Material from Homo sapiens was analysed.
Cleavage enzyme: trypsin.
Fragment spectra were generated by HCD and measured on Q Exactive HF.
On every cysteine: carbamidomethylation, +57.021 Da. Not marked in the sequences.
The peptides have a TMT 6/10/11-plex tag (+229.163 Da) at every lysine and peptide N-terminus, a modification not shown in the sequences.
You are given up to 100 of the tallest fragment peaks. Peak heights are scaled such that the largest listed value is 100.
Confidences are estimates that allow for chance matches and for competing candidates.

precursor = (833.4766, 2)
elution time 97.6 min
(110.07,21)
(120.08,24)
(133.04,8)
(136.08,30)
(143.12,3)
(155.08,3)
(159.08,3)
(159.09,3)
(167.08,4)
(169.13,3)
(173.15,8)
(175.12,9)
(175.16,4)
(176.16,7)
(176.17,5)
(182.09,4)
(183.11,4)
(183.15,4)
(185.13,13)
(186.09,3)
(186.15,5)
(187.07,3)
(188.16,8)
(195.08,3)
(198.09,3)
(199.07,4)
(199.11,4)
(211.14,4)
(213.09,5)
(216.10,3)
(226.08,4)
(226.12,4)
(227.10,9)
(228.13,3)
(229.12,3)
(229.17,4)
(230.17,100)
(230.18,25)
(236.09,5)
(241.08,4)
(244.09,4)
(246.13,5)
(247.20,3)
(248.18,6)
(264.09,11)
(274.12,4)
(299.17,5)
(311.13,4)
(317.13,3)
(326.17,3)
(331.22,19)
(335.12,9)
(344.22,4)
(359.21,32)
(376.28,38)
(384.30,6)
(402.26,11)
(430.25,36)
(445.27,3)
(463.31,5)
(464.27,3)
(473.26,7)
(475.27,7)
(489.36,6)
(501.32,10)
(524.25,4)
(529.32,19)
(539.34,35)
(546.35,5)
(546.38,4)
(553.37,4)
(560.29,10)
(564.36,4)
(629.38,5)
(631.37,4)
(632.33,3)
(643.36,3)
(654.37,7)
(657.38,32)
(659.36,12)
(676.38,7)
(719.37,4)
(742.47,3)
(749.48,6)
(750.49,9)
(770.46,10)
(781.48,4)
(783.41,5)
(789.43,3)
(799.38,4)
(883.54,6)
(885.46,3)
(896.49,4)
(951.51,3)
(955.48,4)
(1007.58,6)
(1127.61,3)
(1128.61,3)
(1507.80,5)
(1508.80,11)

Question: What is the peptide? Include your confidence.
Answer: EAVQLLEDYK
ID confidence: almost certain
Competing matches: -

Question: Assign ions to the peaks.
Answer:
m/z 376.28: y1
m/z 539.34: y2
m/z 654.37: y3
m/z 783.41: y4
m/z 896.49: y5
m/z 359.21: b1
m/z 430.25: b2
m/z 529.32: b3
m/z 657.38: b4
m/z 770.46: b5
m/z 883.54: b6
m/z 1127.61: b8
m/z 331.22: a1
m/z 402.26: a2
m/z 501.32: a3
m/z 629.38: a4
m/z 742.47: a5
m/z 299.17: int(AVQ)
m/z 136.08: immonium Y
m/z 230.17: whole tag
m/z 1128.61: b8 iso1

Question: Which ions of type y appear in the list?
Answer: y1, y2, y3, y4 and y5.